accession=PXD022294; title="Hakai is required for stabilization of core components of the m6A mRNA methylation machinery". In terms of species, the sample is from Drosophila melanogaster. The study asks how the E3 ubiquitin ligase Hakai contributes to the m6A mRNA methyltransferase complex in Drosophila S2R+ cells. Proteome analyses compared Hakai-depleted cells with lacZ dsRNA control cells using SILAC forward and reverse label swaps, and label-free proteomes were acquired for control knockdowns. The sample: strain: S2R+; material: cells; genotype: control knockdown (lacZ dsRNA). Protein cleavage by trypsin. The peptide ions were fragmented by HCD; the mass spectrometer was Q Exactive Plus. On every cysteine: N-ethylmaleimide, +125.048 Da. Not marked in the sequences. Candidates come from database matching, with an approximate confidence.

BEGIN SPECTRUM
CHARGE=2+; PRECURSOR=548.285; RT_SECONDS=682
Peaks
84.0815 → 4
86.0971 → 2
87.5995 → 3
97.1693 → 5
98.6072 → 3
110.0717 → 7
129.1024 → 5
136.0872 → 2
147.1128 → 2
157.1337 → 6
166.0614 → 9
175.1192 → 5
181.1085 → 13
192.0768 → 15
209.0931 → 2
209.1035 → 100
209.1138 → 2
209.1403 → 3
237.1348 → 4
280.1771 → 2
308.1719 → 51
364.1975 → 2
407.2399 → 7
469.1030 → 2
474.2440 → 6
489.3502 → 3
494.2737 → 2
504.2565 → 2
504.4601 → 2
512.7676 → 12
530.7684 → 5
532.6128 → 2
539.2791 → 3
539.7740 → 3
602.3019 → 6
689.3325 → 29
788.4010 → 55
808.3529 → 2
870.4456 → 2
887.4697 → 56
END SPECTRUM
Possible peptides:
1. AHVVSQGNQR (0.99)
Elemental formula: C44H74N18O15
Theoretical neutral mass: 1094.5581 Da
Intensity explained: 82%
Bonds covered: 7 of 9
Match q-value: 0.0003
Protein's organism: Drosophila melanogaster
Neutral mass: 1094.555 Da
What each peak is: {"209.1035": "b2", "887.4697": "y8", "788.4010": "y7", "308.1719": "b3", "689.3325": "y6", "181.1085": "a2", "512.7676": "y9++", "110.0717": "imm H", "407.2399": "b4", "602.3019": "y5", "474.2440": "y4", "175.1192": "y1", "237.1348": "int(HV)", "539.7740": "parent-NH3++", "539.2791": "parent-H2O++", "209.1403": "int(HV-CO)", "494.2737": "b5", "504.2565": "y9-NH3++", "280.1771": "a3", "870.4456": "y8-NH3"}